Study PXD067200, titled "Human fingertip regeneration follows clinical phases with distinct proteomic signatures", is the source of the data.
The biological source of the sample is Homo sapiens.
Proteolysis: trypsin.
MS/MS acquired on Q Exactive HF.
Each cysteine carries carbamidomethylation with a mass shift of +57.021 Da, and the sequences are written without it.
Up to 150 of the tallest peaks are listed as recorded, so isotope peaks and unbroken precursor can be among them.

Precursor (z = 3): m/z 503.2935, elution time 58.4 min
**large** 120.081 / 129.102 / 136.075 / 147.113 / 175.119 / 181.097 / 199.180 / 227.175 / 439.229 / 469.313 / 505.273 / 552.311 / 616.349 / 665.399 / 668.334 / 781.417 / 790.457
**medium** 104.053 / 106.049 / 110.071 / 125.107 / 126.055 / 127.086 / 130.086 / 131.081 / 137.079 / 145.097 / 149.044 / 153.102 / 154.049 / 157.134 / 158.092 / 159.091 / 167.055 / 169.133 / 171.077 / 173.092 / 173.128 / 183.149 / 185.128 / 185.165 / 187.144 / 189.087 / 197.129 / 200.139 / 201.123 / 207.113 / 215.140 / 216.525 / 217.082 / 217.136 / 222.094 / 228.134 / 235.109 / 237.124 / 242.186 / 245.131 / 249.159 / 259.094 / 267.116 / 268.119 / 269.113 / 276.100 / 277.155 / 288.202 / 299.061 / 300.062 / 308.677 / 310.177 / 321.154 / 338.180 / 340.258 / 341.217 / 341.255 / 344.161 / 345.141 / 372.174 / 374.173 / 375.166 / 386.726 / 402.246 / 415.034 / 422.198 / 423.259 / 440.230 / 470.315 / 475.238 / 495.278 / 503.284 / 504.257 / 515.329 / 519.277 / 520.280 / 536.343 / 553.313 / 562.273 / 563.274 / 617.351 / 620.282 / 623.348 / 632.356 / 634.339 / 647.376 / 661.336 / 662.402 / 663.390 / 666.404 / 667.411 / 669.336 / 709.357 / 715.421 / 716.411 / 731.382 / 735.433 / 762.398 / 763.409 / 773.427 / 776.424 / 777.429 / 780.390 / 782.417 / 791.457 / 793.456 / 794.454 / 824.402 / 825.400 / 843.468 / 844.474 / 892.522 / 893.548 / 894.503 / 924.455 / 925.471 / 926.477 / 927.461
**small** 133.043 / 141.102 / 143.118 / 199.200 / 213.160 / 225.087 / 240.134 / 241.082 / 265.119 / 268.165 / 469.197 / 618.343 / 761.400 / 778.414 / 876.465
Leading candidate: KIVGAM(ox)VQIITYR
Probability: 0.99
PTMs: oxidation on M6
Elemental formula: C68H118N18O18S
Theoretical neutral mass: 1506.8592 Da
Mass error: -0.4 ppm
Bonds covered: 10 of 12
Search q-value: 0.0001
Protein match: Myeloperoxidase (MPO, P05164)
Protein positions: 448-460
Observed mass: 1506.859 Da
Residues whose order the peaks leave open: K1-I2, G4-A5
Fragment ions:
immonium M 104.053
immonium Y 136.075
immonium Y isotope 137.079
y1-NH3 158.092
y1 175.119
int VGA 228.134
b2 242.186
int GAM(ox) 276.100
b6++ 308.677
y2-NH3 321.154
y2 338.180
int VQI 341.217
b3 341.255
int M(ox)VQ 375.166
y3-NH3 422.198
y3 439.229
y3 isotope 440.230
b5 469.313
b5 isotope 470.315
y4 552.311
y4 isotope 553.313
b6 616.349
b6 isotope 617.351
y5 665.399
y5 isotope 666.404
y5 2nd isotope 667.411
b7 715.421
y6-NH3 776.424
y6-NH3 isotope 777.429
y6 793.456
y6 isotope 794.454
b8 843.468
b8 isotope 844.474
y7 892.522
Further peaks fit a co-eluting peptide: SEQFINLR (2+), giving b2 217.082, y2 288.202, b3 345.141, y3 402.246, y4 515.329, y5 662.402, y6 790.457